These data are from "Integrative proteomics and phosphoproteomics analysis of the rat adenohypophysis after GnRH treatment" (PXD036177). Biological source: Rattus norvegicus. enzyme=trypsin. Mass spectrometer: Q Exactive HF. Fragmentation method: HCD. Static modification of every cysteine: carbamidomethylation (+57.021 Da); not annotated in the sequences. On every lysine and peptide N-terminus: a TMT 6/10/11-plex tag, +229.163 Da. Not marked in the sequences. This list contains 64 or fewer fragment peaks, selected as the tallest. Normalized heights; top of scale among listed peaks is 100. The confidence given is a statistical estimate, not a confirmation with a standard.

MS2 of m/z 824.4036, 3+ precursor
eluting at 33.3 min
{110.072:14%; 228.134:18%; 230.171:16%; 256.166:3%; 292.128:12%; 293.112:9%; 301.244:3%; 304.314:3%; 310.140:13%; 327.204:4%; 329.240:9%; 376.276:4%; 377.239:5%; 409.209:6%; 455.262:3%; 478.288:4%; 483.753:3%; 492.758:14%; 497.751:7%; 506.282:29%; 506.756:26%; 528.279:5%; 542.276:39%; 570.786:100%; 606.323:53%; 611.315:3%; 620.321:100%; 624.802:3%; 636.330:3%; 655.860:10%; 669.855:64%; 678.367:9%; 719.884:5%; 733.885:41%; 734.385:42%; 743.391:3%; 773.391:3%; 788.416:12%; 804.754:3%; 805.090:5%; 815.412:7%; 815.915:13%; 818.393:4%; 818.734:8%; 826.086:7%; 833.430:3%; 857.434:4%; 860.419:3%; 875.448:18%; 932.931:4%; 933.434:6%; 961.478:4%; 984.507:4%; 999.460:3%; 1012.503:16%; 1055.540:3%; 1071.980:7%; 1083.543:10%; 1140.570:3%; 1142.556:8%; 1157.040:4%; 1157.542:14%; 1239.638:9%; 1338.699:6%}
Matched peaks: no assignments
Match: no reliable match
Precursor neutral mass: 2470.189 Da